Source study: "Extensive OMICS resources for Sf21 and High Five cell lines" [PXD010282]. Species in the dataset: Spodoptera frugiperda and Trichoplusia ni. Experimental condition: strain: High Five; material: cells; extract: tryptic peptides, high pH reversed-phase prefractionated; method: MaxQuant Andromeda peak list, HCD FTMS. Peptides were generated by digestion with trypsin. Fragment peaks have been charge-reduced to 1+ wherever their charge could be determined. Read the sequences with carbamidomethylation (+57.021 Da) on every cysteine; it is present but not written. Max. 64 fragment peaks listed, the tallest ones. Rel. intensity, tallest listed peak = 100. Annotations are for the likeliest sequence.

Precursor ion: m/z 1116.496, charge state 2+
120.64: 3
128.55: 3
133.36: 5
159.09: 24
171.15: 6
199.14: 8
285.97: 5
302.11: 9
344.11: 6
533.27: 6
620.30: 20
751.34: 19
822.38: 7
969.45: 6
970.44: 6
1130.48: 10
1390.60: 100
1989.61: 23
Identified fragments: immonium W = 159.09, y6 = 620.30, y7 = 751.34, b2 = 199.14, y8 = 822.38, a2 = 171.15, y9 = 969.45, y5 = 533.27
Assignment: VVWDTQNPYCFAMSNNTGK - 90%
Monoisotopic mass: 2230.9776 Da | Matched intensity: 36% | Bonds covered: 6 of 18 | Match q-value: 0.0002 | Protein: Periodic tryptophan protein 1 homolog (LOC113492936, A0A7E5VDU5) | Position in protein: 321-339 | Measured neutral mass: 2230.977 Da